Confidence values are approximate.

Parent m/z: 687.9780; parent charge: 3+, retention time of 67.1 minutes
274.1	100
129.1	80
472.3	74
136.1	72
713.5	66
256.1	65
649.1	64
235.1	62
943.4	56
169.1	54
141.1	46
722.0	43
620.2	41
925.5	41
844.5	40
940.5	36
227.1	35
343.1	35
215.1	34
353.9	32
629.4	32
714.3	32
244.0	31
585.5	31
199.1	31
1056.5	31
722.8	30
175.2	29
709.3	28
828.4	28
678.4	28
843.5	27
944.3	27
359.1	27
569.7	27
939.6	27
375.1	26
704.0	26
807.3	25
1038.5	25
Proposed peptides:
#1 HPHDIIDDINSGELECPAS	0.99
Calculated monoisotopic mass: 2060.9109 Da
Precursor mass error: +0.6 ppm
Backbone bonds with an ion: 8 of 18
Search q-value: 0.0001
Measured neutral mass: 2060.912 Da
Stretches of unproven order: H1-P2, H3-D4, I5-D7, N10-S11, G12-E15, P17-S19
Explained peaks:
274.1	100 "y3"
129.1	80 "unassigned"
472.3	74 "b8(2+)"
136.1	72 "unassigned"
713.5	66 "b6 or b13-H2O(2+)"
256.1	65 "unassigned"
649.1	64 "unassigned"
235.1	62 "b2"
943.4	56 "b8 or b17(2+)"
169.1	54 "unassigned"
141.1	46 "unassigned"
722.0	43 "unassigned"
620.2	41 "unassigned"
925.5	41 "unassigned"
844.5	40 "unassigned"
940.5	36 "unassigned"
227.1	35 "unassigned"
343.1	35 "unassigned"
215.1	34 "unassigned"
353.9	32 "unassigned"
629.4	32 "b11(2+)"
714.3	32 "unassigned"
244.0	31 "b4(2+)"
585.5	31 "unassigned"
199.1	31 "unassigned"
1056.5	31 "b9"
722.8	30 "unassigned"
175.2	29 "unassigned"
709.3	28 "unassigned"
828.4	28 "b7"
678.4	28 "unassigned"
843.5	27 "b15(2+)"
944.3	27 "unassigned"
359.1	27 "y4-H2O"
569.7	27 "unassigned"
939.6	27 "unassigned"
375.1	26 "unassigned"
704.0	26 "unassigned"
807.3	25 "unassigned"
1038.5	25 "b9-H2O"

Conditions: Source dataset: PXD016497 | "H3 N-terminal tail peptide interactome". The sample material stems from Xenopus laevis. Sample conditions: material: egg extract; extract: biotinylated H3.3 N-terminal tail peptide pull-down, streptavidin beads. Peptides were generated by digestion with trypsin. Fragmentation by HCD; spectra measured on Orbitrap Fusion. Low-resolution MS/MS; allow 0.5 m/z on fragment masses.